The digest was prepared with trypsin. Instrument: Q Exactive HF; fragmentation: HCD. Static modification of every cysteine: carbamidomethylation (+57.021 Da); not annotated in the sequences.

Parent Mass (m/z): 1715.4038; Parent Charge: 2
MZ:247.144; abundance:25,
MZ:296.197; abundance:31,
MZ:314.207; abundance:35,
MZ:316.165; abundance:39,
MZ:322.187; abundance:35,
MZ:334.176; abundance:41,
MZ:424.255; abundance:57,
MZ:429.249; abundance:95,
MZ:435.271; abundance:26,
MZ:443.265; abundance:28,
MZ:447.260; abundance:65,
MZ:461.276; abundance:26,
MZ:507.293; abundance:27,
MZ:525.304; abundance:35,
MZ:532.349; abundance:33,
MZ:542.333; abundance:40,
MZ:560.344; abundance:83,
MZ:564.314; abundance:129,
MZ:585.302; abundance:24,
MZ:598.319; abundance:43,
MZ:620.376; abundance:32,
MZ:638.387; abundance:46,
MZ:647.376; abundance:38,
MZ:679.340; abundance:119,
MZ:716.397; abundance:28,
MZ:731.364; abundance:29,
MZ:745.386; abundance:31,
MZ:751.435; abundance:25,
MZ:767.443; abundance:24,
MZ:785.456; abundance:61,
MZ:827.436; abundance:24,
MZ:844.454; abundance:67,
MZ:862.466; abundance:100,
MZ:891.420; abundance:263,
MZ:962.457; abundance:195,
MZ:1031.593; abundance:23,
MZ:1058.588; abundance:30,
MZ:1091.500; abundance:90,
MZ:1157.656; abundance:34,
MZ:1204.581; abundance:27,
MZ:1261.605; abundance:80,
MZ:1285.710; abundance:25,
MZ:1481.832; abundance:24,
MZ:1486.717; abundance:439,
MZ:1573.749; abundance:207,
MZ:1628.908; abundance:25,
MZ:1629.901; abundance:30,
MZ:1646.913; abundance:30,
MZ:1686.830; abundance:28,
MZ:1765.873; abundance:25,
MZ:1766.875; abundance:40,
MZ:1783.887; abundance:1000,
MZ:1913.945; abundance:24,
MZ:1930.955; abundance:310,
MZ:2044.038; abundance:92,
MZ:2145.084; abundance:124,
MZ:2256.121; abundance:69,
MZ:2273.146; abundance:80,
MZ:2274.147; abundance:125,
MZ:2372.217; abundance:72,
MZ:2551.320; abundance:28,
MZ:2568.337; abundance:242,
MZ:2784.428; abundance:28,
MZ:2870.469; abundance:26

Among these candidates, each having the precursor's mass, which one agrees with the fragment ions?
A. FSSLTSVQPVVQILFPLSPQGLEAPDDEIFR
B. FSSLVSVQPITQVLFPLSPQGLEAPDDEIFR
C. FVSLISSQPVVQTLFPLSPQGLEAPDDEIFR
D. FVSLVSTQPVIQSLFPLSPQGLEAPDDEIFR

Option C.

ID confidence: almost certain
Annotation: 247.144 [b2]; 296.197 [int(PVV)]; 314.207 [int(SLI)]; 316.165 [b3-H2O]; 322.187 [y2]; 334.176 [b3]; 424.255 [int(QPVV)]; 429.249 [b4-H2O]; 435.271 [y3]; 447.260 [b4]; 525.304 [int(PVVQT)]; 532.349 [a5]; 542.333 [b5-H2O]; 560.344 [b5]; 564.314 [y4]; 638.387 [int(PVVQTL)]; 647.376 [b6]; 679.340 [y5]; 716.397 [b7-H2O]; 844.454 [b8-H2O]; 862.466 [b8]; 891.420 [y7]; 962.457 [y8]; 1058.588 [b10]; 1091.500 [y9]; 1157.656 [b11]; 1204.581 [y10]; 1261.605 [y11]; 1285.710 [b12]; 1481.832 [b14-H2O]; 1486.717 [y13]; 1573.749 [y14]; 1628.908 [b15-H2O]; 1629.901 [b15-NH3]; 1646.913 [b15]; 1686.830 [y15]; 1765.873 [y16-H2O]; 1766.875 [y16-H2O isotope]; 1783.887 [y16]; 1930.955 [y17]; 2044.038 [y18]; 2145.084 [y19]; 2256.121 [y20-NH3]; 2273.146 [y20]; 2274.147 [y20 isotope]; 2372.217 [y21]; 2551.320 [y23-NH3]; 2568.337 [y23]; 2870.469 [y26]